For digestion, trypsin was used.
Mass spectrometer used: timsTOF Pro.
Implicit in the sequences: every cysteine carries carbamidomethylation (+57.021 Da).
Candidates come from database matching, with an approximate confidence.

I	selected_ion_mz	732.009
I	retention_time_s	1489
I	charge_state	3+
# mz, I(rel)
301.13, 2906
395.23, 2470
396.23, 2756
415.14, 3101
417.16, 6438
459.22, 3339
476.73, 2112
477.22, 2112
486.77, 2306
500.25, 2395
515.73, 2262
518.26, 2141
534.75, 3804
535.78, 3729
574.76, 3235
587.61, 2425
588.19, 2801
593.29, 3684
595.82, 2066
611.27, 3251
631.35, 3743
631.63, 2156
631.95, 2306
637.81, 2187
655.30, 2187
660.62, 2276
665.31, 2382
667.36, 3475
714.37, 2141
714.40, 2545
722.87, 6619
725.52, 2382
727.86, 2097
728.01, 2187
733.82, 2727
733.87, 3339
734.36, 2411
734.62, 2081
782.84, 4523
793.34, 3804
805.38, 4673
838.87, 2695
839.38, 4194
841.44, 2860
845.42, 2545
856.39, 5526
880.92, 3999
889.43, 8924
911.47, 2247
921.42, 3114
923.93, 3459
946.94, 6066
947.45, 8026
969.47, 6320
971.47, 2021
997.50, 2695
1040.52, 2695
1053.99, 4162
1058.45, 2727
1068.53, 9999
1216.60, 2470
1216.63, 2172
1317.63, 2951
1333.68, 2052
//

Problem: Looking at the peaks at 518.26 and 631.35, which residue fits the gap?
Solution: The interval measures 113.09 and matches leucine or isoleucine (L/I), residue mass 113.08.

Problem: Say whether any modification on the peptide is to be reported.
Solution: No, nothing to report.

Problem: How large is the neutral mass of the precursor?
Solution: Take the m/z, subtract 1.00728, multiply what remains by 3, and you get 2193.005 Da.

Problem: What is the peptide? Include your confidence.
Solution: SDVDPAHAQHYQDVLYHAK - 99%

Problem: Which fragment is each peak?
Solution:
518.26 → y4
631.35 → y5
805.38 → y13 2+
889.43 → y15 2+
946.94 → y16 2+
631.63 → y16 3+
1053.99 → y18 2+
417.16 → b4
793.34 → b8
921.42 → b9
1058.45 → b10
611.27 → b11 2+
838.87 → b15 2+
727.86 → y12-H2O 2+
880.92 → y15-NH3 2+